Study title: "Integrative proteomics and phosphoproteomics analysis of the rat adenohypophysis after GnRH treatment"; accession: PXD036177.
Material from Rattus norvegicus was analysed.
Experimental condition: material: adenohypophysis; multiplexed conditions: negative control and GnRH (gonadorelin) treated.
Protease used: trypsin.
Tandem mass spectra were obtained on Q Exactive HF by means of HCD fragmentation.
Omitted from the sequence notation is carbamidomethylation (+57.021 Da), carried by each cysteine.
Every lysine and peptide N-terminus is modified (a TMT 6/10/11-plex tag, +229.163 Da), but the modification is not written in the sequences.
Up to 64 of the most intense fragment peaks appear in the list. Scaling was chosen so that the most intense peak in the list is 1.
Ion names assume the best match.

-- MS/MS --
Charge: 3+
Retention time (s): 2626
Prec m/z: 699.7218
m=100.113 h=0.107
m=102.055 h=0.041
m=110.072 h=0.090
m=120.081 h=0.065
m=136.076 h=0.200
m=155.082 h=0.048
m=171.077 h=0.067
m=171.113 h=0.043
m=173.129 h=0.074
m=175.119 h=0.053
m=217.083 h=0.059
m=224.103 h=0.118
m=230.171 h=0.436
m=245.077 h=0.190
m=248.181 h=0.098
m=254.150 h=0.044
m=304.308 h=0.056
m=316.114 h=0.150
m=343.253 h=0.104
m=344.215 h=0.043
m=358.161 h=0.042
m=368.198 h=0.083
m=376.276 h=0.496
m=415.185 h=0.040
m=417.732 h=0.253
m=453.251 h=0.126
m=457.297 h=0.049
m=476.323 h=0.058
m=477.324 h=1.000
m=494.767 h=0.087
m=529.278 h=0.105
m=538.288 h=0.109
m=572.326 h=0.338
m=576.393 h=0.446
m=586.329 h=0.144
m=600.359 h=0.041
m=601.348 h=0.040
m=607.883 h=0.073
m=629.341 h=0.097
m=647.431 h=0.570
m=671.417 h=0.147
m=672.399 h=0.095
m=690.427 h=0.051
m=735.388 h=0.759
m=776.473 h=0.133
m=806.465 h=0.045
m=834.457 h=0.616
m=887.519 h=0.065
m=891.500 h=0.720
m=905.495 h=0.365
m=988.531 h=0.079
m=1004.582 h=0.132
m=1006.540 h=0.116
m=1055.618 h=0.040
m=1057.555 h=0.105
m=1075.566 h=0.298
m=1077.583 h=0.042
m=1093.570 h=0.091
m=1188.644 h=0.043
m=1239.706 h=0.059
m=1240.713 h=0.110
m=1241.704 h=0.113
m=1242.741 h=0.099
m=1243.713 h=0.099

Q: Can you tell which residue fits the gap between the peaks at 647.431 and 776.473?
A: The spacing of 129.042 matches glutamate (E), whose residue mass is 129.043.

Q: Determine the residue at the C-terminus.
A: K, lysine.

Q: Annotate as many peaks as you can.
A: 376.276 is y1 +K | 477.324 is y2 +T | 576.393 is y3 +V | 647.431 is y4 +A | 776.473 is y5 +E | 891.500 is y6 +N(deam) | 1004.582 is y7 +I | 344.215 is b1 +N | 457.297 is b2 +L | 572.326 is b3 +D | 735.388 is b4 +Y | 834.457 is b5 +V | 905.495 is b6 +A | 1006.540 is b7 +T | 1093.570 is b8 +S | 988.531 is b7-H2O | 1075.566 is b8-H2O | 1188.644 is b9-H2O | 806.465 is a5 | 171.113 is internal-VA | 217.083 is internal-N(deam)E-CO | 245.077 is internal-N(deam)E | 316.114 is internal-N(deam)EA | 358.161 is internal-IN(deam)E | 415.185 is internal-N(deam)EAV | 102.055 is immonium E | 136.076 is immonium Y | 230.171 is whole tag

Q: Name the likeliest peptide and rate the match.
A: NLDYVATSIN(deam)EAVTK [secure]

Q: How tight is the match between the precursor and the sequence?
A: Error in ppm: +1.4 (calculated m/z 699.7208).